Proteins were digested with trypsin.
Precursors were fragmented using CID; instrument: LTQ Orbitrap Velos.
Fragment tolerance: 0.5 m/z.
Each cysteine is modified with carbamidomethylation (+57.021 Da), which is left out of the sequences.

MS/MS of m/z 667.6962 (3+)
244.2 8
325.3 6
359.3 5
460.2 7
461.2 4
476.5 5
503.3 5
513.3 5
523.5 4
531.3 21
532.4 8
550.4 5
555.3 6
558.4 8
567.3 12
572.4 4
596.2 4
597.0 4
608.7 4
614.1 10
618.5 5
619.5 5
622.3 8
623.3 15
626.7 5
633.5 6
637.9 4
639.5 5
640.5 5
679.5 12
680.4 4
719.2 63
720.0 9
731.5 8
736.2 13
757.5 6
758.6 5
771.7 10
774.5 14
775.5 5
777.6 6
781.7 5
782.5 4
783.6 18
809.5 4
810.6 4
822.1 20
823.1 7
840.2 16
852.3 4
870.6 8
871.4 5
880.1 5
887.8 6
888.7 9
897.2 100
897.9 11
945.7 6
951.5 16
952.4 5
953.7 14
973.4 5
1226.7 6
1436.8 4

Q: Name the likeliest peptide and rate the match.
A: EAIHVLFYAAELIATDPK (confidence 99%)

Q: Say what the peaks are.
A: y2 244.2, y3 359.3, y4 460.2, y5 531.3, y7 757.5, b5 550.4, b7 810.6, b8 973.4, b10++ 558.4, b11++ 623.3, b12++ 679.5, b13++ 736.2, b14++ 771.7, b15++ 822.1, y5-H2O 513.3, b11-H2O 1226.7, b11-H2O++ 614.1, b16-H2O++ 870.6, y5 M+1 532.4

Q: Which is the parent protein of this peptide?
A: Lipid storage droplets surface-binding protein 1 (Lsd-1, Q9VCI3), residues 248 to 265 (shared; other genes: 1).